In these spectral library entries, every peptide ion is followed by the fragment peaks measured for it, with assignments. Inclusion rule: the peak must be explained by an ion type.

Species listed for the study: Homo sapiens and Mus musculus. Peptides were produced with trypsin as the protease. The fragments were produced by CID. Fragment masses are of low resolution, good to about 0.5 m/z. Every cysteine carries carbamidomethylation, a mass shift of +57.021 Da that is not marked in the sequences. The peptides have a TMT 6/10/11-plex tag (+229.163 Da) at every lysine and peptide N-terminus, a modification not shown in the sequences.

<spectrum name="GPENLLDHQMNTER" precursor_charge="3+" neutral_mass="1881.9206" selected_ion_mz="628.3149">
<mass>405.13 458.04 513.16 514.24 515.51 519.09 553.08 572.20 617.18 619.74 622.59 650.19 683.28 740.23 761.20 762.21 778.25 854.96 915.17 968.37 1030.18 1031.18 1105.58 1143.42</mass>
<h>0.035 0.384 0.185 0.069 0.088 0.068 0.165 0.050 0.451 0.189 1.000 0.240 0.124 0.316 0.063 0.027 0.221 0.342 0.097 0.367 0.138 0.102 0.025 0.027</h>
<label>"y3" "y7++" "b3" "b3 isotope" "y8++" "y4" "b8++" "y9++" "b9++" "y10-H2O++" "prec-H2O+++" "y5" "b10++" "b5 or b11++" "y6-NH3" "y6-NH3 isotope" "y6" "b13++" "y7" "b7" "y8" "y8 isotope" "b8" "y9"</label>
</spectrum>
How sure: confident

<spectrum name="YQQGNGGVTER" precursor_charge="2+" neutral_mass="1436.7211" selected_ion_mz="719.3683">
<mass>286.97 304.10 365.29 388.04 393.20 394.17 521.14 618.25 649.19 650.17 689.39 710.11 789.14 790.16 820.33 917.37 918.21 934.31 1033.37 1034.42 1045.50 1046.36 1245.52 1263.31 1264.28</mass>
<h>0.105 0.117 0.322 0.128 0.655 0.097 0.429 0.135 0.617 0.180 0.241 0.217 0.942 0.320 0.341 0.654 0.242 0.271 0.812 0.357 0.536 0.170 0.276 1.000 0.521</h>
<label>"y2-NH3" "y2" "a1" "y3-NH3" "b1" "b1 isotope" "b2" "y6" "b3" "b3 isotope" "b4-NH3" "prec-H2O++" "y8" "y8 isotope" "b5" "y9" "y9 isotope" "b7" "b8" "b8 isotope" "y10" "y10 isotope" "b10-H2O" "b10" "b10 isotope"</label>
</spectrum>
How sure: confident

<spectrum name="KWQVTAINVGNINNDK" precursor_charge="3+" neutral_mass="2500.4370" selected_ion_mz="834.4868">
<mass>376.17 551.82 605.00 643.40 700.67 702.25 719.38 749.89 773.29 778.21 891.74 946.19 949.08 986.35 1003.40 1004.39 1063.68 1083.56 1216.39 1217.46 1285.55 1286.49 1399.79</mass>
<h>0.283 0.158 0.086 0.598 1.000 0.095 0.403 0.909 0.055 0.168 0.483 0.101 0.106 0.087 0.500 0.324 0.285 0.054 0.165 0.140 0.138 0.084 0.057</h>
<label>"y1" "y8++" "y3" "b7++" "y11++ or b8++" "y4-NH3" "y4" "b9++" "b2" "b10++" "b12++" "y6" "b13++ or y15-H2O++" "y7-NH3" "y7" "y7 isotope" "b15++" "b5-H2O" "y9" "y9 isotope" "b7" "b7 isotope" "b8"</label>
</spectrum>
How sure: confident

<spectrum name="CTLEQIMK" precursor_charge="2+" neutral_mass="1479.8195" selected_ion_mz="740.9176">
<mass>362.21 376.25 377.11 390.19 491.13 507.19 508.15 586.14 604.34 605.25 620.19 621.19 732.07 748.49 861.30 877.56 974.42 975.35 990.37 1091.62 1105.29 1106.13</mass>
<h>0.152 0.406 0.098 0.348 0.168 1.000 0.115 0.126 0.304 0.115 0.379 0.116 0.838 0.173 0.625 0.508 0.485 0.084 0.128 0.455 0.316 0.154</h>
<label>"a1" "y1" "y1 isotope" "b1" "b2" "y2" "y2 isotope" "b3-H2O" "b3" "b3 isotope" "y3" "y3 isotope" "prec-H2O++" "y4" "b5" "y5" "b6" "b6 isotope" "y6" "y7" "b7" "b7 isotope"</label>
</spectrum>
How sure: confident